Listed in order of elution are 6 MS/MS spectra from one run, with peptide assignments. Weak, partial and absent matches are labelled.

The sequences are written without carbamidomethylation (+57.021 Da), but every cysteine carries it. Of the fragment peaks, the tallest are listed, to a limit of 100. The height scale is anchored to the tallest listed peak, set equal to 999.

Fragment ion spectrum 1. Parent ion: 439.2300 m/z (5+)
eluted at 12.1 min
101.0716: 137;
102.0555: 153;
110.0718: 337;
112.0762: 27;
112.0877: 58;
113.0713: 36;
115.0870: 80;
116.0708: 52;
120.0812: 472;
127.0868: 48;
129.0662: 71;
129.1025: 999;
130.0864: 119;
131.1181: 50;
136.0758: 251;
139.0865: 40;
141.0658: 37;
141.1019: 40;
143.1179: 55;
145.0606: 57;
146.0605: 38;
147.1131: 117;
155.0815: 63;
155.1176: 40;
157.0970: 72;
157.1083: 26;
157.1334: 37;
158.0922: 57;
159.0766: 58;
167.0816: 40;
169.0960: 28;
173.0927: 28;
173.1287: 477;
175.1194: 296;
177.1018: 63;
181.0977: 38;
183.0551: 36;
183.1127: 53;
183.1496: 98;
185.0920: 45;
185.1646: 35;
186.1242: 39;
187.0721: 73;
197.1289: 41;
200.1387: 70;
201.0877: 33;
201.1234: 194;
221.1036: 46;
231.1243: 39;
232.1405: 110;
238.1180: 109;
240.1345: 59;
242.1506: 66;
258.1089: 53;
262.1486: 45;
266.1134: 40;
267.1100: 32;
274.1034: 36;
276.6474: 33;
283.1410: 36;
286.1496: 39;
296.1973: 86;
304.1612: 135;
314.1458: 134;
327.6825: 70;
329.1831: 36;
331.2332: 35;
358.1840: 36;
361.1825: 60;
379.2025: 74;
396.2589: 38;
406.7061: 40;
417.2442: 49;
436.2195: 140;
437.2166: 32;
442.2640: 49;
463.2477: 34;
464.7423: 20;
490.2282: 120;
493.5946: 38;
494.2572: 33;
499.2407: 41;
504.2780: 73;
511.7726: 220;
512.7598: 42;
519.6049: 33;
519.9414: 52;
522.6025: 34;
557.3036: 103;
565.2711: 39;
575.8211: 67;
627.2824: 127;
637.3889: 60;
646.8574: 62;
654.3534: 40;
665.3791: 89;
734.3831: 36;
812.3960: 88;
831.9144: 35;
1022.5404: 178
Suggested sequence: LSLQPSSGEAAKPLGKHEEGR with an M+1 precursor
Match confidence: tentative, 60%
Also possible: LSLQ(deam)PSSGEAAKPLGKHEEGR [doubtful, 30%]
Source protein: Pro-interleukin-16 (IL16, Q14005)
Assigned peaks under the best match:
- Imm-Q, 101.0716
- Imm-E, 102.0555
- Imm-H, 110.0718
- Imm-R-NH3, 112.0877
- y1-H2O, 157.1083
- y1-NH3, 158.0922
- a2, 173.1287
- y1, 175.1194
- y3(2+), 181.0977
- b2-H2O, 183.1127
- b2, 201.1234
- y2, 232.1405
- GEA internal, 258.1089
- SGE internal, 274.1034
- b3-H2O, 296.1973
- y5(2+), 314.1458
- SLQ internal, 329.1831
- y3, 361.1825
- KPLG internal, 396.2589
- y7(2+), 406.7061
- b4, 442.2640
- y8(2+), 463.2477
- y4, 490.2282
- y14(3+), 493.5946
- y9(2+), 511.7726
- y15(3+), 522.6025
- y10(2+), 575.8211
- y5, 627.2824
- y12(2+), 646.8574
- y7, 812.3960
- y9, 1022.5404

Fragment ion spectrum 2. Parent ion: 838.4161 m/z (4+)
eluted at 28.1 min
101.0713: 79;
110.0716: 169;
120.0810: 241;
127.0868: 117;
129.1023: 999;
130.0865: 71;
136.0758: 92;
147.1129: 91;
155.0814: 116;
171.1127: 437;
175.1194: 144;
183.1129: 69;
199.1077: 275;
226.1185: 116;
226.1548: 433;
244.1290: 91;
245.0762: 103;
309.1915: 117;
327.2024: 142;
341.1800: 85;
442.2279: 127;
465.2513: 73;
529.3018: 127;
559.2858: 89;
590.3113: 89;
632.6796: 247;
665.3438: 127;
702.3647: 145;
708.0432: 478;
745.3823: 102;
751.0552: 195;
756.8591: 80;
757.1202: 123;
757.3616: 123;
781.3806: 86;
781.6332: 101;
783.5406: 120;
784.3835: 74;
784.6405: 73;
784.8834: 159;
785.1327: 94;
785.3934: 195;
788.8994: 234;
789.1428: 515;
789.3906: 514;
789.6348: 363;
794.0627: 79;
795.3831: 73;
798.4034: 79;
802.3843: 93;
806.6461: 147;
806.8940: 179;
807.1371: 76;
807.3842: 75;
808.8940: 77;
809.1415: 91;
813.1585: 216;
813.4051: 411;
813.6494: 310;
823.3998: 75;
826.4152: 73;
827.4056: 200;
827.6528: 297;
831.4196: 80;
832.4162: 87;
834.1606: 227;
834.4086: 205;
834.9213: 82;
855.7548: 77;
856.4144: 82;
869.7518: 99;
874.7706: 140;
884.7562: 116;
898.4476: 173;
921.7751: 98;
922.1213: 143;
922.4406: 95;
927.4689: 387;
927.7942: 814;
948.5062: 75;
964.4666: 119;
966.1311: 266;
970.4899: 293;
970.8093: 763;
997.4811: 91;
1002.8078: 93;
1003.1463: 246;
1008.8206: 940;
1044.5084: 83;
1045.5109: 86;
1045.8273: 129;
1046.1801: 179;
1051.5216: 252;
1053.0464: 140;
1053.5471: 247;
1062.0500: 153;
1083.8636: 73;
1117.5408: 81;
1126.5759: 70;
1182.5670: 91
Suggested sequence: TPKDESANQEEPEARVPAQSESVRRPWEK
Match confidence: confident, 99%
Mods: none
Chemical formula: C141H224N44O51
Source protein: Vasodilator-stimulated phosphoprotein (VASP, P50552)
Assigned peaks:
- Imm-Q, 101.0713
- y1-H2O, 129.1023
- y1-NH3, 130.0865
- y1, 147.1129
- a2, 171.1127
- b2, 199.1077
- b3-H2O, 309.1915
- b3, 327.2024
- PKD internal, 341.1800
- b4, 442.2279
- y8(2+), 529.3018
- y4, 559.2858
- y16(3+), 632.6796
- y18(3+), 708.0432
- y19(3+), 751.0552
- y20(3+), 794.0627
- y14-NH3(2+), 826.4152
- b23(3+), 827.4056
- parent-NH3(4+), 834.1606
- parent-NH3(4+)+i, 834.4086
- y22(3+), 874.7706
- y23(3+), 898.4476
- y24(3+), 927.4689
- y16(2+), 948.5062
- y25(3+), 970.4899
- y26(3+), 1008.8206
- y27(3+), 1051.5216
- y18-NH3(2+), 1053.0464
- y18-NH3(2+)+i, 1053.5471
- y28(3+), 1083.8636

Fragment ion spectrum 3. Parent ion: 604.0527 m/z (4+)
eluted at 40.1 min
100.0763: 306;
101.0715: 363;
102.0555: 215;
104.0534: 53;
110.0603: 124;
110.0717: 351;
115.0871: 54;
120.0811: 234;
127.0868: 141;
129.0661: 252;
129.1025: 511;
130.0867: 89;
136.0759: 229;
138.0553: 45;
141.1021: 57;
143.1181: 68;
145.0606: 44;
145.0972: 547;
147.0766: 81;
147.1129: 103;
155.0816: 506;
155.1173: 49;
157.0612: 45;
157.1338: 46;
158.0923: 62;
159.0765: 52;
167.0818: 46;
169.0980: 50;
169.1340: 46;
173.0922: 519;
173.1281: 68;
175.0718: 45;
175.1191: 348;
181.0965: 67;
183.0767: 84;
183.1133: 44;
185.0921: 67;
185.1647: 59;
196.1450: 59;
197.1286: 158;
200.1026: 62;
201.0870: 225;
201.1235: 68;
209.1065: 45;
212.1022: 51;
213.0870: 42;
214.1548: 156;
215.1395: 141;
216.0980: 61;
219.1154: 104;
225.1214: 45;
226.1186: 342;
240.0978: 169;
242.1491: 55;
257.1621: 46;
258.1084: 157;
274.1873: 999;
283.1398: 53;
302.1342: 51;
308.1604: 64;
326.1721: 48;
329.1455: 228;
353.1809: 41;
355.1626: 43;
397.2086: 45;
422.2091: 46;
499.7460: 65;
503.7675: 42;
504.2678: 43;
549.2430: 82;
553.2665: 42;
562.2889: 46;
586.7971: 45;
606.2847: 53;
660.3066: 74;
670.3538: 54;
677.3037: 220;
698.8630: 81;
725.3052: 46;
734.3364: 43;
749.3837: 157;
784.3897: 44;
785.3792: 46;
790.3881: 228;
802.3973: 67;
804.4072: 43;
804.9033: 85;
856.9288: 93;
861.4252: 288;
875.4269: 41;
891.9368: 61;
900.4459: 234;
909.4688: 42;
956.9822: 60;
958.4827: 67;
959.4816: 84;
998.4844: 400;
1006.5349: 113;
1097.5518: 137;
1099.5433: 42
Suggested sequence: ATAEQISSQTGNKVHAIQCDVR
Match confidence: confident, 99%
Mods: only the fixed ones
Chemical formula: C98H165N33O36S
Source protein: 2,4-dienoyl-CoA reductase [(3E)-enoyl-CoA-producing], mitochondrial (DECR1, Q16698)
Assigned peaks:
- Imm-Q, 101.0715
- Imm-E, 102.0555
- Imm-H, 110.0717
- a2, 145.0972
- SS-CO internal, 147.0766
- b2-H2O, 155.0816
- SS-H2O internal, 157.0612
- y1-NH3, 158.0923
- TG internal, 159.0765
- b2, 173.0922
- IS-CO internal, 173.1281
- SS internal, 175.0718
- y1, 175.1191
- AE-H2O internal, 183.0767
- IS-H2O internal, 183.1133
- AE internal, 201.0870
- IS internal, 201.1235
- QI-CO internal, 214.1548
- SQ internal, 216.0980
- b3-H2O, 226.1186
- EQ-H2O internal, 240.0978
- QI internal, 242.1491
- y2-NH3, 257.1621
- EQ internal, 258.1084
- y2, 274.1873
- TAE internal, 302.1342
- AEQ internal, 329.1455
- b4-H2O, 355.1626
- y7-H2O(2+), 422.2091
- y8(2+), 499.7460
- y4, 549.2430
- y11(2+), 670.3538
- y5, 677.3037
- y12(2+), 698.8630
- y13(2+), 749.3837
- y6, 790.3881
- y14-H2O(2+), 804.4072
- y14-NH3(2+), 804.9033
- y15(2+), 856.9288
- y7, 861.4252
- y16-NH3(2+), 891.9368
- y16(2+), 900.4459
- y17(2+), 956.9822
- y8, 998.4844
- y9, 1097.5518

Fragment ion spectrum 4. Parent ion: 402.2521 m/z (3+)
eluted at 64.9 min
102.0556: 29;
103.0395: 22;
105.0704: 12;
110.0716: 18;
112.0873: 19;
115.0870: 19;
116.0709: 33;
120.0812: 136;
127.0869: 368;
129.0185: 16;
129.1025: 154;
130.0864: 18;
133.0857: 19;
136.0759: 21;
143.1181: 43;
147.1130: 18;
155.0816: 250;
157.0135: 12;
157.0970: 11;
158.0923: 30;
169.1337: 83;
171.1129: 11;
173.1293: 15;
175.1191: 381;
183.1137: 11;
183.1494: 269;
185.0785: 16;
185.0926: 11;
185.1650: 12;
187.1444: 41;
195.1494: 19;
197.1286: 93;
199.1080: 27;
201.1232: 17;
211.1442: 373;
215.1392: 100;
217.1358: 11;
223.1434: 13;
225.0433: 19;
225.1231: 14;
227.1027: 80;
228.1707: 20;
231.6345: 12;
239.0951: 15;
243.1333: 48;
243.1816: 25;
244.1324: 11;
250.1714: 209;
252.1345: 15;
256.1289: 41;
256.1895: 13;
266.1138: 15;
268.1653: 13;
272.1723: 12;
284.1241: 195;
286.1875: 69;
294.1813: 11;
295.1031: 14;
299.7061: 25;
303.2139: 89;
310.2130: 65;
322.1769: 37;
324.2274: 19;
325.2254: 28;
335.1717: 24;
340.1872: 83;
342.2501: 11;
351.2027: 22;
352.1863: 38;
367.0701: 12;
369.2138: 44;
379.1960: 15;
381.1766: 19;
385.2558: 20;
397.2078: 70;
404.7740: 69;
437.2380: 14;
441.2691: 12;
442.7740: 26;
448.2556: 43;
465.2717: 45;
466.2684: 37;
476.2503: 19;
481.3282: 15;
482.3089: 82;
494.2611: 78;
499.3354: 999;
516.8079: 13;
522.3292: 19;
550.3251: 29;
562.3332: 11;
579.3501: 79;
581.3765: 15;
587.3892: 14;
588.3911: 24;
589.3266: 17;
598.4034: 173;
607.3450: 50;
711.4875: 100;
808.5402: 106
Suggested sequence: GPELPLVPVKR
Match confidence: confident, 99%
Mods: none
Chemical formula: C56H97N15O14
Source protein: U5 small nuclear ribonucleoprotein 40 kDa protein (SNRNP40, Q96DI7)
Assigned peaks:
- Imm-E, 102.0556
- Imm-R-NH3, 112.0873
- a2, 127.0869
- b2, 155.0816
- y1-NH3, 158.0923
- VP-CO internal, 169.1337
- y1, 175.1191
- LP-CO internal, 183.1494
- VP internal, 197.1286
- PE-CO internal, 199.1080
- LP internal, 211.1442
- EL-CO internal, 215.1392
- EL-H2O internal, 225.1231
- PE internal, 227.1027
- VK internal, 228.1707
- EL internal, 243.1333
- y4(2+), 250.1714
- a3, 256.1289
- b3-H2O, 266.1138
- b3, 284.1241
- y2-NH3, 286.1875
- y5(2+), 299.7061
- y2, 303.2139
- PLV internal, 310.2130
- PEL-H2O internal, 322.1769
- LPL internal, 324.2274
- PVK internal, 325.2254
- PEL internal, 340.1872
- a4, 369.2138
- b4-H2O, 379.1960
- y3-NH3, 385.2558
- b4, 397.2078
- y7(2+), 404.7740
- PELP internal, 437.2380
- a5, 466.2684
- b5-H2O, 476.2503
- y4-H2O, 481.3282
- y4-NH3, 482.3089
- b5, 494.2611
- y4, 499.3354
- PELPL internal, 550.3251
- a6, 579.3501
- y5-NH3, 581.3765
- y5, 598.4034
- b6, 607.3450
- y6, 711.4875
- y7, 808.5402

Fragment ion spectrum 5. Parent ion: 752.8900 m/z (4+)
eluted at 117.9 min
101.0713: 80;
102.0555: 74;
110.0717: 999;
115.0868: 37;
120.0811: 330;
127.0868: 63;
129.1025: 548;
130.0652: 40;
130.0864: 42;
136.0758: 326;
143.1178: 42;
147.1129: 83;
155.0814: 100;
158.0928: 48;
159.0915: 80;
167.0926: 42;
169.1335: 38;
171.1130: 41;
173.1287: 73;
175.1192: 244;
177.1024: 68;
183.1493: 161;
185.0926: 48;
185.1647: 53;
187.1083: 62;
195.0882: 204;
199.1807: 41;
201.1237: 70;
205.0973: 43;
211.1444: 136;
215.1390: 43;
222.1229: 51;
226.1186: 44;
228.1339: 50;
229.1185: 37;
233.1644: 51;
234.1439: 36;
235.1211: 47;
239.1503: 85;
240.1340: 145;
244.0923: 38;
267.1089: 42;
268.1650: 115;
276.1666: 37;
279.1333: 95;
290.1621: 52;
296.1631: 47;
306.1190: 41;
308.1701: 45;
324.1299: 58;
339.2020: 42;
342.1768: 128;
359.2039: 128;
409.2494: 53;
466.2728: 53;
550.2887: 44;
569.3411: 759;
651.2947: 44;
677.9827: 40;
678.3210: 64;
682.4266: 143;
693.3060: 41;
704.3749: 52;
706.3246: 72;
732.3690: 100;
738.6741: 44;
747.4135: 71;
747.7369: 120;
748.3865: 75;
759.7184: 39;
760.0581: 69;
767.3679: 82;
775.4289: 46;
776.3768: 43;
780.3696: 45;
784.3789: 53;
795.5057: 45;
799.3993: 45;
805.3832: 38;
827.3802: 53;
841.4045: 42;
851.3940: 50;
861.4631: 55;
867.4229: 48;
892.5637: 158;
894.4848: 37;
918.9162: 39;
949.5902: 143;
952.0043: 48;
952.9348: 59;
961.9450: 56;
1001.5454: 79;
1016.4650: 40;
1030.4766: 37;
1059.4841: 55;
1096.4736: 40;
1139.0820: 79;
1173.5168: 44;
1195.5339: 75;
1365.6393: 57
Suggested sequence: (pyro)-QAILGEHPSSFRHDGYGSHGPLLPLPSR
Match confidence: fairly confident, 90%
Mods: cyclisation to pyroglutamate on the N-terminus
Chemical formula: C135H202N40O39
Source protein: Heterogeneous nuclear ribonucleoprotein L-like (HNRNPLL, Q8WVV9)
Assigned peaks:
- Imm-Q, 101.0713
- Imm-E, 102.0555
- Imm-H, 110.0717
- Imm-F, 120.0811
- Imm-Y, 136.0758
- LG-CO internal, 143.1178
- a2, 155.0814
- y1-NH3, 158.0928
- HG-CO internal, 167.0926
- LG internal, 171.1130
- y1, 175.1192
- PL-CO internal, 183.1493
- PS internal, 185.0926
- HG internal, 195.0882
- PL internal, 211.1444
- y4-NH3(2+), 228.1339
- HP internal, 235.1211
- EH internal, 267.1089
- a3, 268.1650
- y5-H2O(2+), 276.1666
- b3-NH3, 279.1333
- b3, 296.1631
- GEH-H2O internal, 306.1190
- GEH internal, 324.1299
- y3-NH3, 342.1768
- y3, 359.2039
- b4, 409.2494
- b5, 466.2728
- y5, 569.3411
- y6, 682.4266
- a7, 704.3749
- b20(3+), 706.3246
- b7, 732.3690
- b21(3+), 738.6741
- parent-H2O(4+), 748.3865
- y21(3+), 759.7184
- y21(3+)+i, 760.0581
- b22(3+), 776.3768
- y7, 795.5057
- y24(3+), 867.4229
- y8, 892.5637
- y9, 949.5902
- b18-H2O(2+), 952.9348
- b18(2+), 961.9450
- b19(2+), 1030.4766
- y21(2+), 1139.0820

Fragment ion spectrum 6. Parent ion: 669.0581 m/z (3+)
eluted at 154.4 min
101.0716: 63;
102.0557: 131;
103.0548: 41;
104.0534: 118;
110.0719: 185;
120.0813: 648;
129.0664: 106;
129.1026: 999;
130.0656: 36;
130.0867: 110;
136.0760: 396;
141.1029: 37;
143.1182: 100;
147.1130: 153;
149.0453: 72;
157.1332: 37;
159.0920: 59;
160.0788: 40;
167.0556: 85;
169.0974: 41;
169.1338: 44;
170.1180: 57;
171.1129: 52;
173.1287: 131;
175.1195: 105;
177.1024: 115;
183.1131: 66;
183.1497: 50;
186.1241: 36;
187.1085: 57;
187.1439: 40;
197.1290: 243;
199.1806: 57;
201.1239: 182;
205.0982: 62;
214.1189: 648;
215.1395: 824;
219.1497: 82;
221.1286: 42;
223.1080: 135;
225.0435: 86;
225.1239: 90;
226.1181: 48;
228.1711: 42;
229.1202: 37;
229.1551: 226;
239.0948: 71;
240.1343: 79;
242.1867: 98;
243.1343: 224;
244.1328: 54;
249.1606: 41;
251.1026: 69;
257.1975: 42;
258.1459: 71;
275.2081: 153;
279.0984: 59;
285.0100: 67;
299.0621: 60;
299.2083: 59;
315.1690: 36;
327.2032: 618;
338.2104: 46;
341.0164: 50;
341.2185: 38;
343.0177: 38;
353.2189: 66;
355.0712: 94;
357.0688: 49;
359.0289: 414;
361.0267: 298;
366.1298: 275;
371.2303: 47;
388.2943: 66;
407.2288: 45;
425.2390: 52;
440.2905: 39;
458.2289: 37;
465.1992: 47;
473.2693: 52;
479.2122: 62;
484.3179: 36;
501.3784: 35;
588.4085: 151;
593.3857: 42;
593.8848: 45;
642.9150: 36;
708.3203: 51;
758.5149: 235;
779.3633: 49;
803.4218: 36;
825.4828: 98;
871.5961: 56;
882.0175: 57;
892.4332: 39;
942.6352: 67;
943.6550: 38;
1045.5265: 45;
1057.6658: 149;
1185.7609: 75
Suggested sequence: EIISYDVKDAIGISLLKK
Match confidence: confident, 99%
Mods: none
Chemical formula: C92H157N21O28
Source protein: N-acylneuraminate cytidylyltransferase (CMAS, Q8NFW8)
Assigned peaks:
- a1, 102.0557
- y1-H2O, 129.1026
- y1-NH3, 130.0867
- Imm-Y, 136.0760
- y1, 147.1130
- a2, 215.1395
- b2-H2O, 225.1239
- GIS-H2O internal, 240.1343
- b2, 243.1343
- y2-H2O, 257.1975
- GIS internal, 258.1459
- y2, 275.2081
- KDA internal, 315.1690
- b3-H2O, 338.2104
- SYD internal, 366.1298
- IGIS internal, 371.2303
- y3, 388.2943
- b4-H2O, 425.2390
- DVKD internal, 458.2289
- SYDV internal, 465.1992
- ISYD internal, 479.2122
- y4, 501.3784
- y5, 588.4085
- y11(2+), 593.3857
- y11(2+)+i, 593.8848
- y12(2+), 642.9150
- y7, 758.5149
- y15(2+), 825.4828
- y8, 871.5961
- y16(2+), 882.0175
- y9, 942.6352
- b9-H2O, 1045.5265
- y10, 1057.6658
- y11, 1185.7609

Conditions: Sample source (organism): Homo sapiens. Cleaved with trypsin. Spectra were acquired by HCD fragmentation.